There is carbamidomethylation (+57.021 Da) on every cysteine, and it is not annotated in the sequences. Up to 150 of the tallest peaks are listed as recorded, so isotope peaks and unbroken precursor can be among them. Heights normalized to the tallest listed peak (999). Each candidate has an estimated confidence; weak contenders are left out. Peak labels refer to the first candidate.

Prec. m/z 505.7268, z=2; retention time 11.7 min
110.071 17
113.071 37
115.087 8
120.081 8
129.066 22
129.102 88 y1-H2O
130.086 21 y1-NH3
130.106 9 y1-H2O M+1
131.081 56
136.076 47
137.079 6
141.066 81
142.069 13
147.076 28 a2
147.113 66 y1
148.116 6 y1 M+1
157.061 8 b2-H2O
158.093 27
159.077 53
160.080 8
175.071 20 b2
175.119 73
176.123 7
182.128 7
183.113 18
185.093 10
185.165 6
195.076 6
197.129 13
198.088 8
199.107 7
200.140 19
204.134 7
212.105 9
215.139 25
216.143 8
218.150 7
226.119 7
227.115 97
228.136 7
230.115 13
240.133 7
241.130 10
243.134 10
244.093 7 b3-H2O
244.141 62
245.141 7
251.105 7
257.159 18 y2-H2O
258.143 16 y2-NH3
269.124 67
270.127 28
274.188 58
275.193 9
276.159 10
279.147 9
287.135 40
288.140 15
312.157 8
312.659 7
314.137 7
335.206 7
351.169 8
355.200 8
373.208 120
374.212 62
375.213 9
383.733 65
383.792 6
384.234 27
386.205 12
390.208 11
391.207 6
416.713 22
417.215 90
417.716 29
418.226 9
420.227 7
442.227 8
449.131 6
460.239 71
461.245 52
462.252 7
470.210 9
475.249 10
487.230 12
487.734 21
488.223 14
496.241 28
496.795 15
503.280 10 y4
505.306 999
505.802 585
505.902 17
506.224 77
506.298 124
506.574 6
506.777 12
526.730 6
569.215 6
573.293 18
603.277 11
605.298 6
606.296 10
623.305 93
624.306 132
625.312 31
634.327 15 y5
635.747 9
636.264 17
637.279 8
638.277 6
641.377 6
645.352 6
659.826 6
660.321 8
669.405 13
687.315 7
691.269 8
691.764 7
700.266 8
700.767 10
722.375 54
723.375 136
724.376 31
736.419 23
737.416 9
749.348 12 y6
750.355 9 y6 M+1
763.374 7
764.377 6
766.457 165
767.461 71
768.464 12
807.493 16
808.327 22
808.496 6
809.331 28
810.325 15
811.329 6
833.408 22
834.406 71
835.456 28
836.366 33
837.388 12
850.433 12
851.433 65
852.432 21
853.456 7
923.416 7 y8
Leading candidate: SSSDMDLQK
Chance of being right: 90%
Not ruled out: none
Modified residues: none
Monoisotopic mass: 1009.4386 Da
Mass error: +0.4 ppm
Explained intensity: 6%
Bonds covered: 6 of 8
Protein's organism: Mus musculus
Order taken from the database: D6-Q8
Likely co-fragmented peptide: GTQVYSPEK/2 at m/z 504.75, with b2 = 159.077, b3 = 287.135, y3 = 373.208, b4 = 386.205, y4 = 460.239, y5 = 623.305, y6 = 722.375, y7 = 850.433

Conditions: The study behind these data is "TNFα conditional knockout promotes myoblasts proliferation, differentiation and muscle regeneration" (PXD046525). The sample was obtained from Mus musculus. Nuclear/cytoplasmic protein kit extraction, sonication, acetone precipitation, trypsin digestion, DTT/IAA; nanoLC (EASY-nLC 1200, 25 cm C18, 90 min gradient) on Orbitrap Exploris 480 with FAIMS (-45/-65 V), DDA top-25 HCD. Sample conditions: material: primary myoblasts; genotype: floxed control (Tnf flox); time: 2 days differentiation; extract: nuclear protein fraction. Protein cleavage by trypsin. How were the spectra acquired? On Orbitrap Exploris 480, using HCD.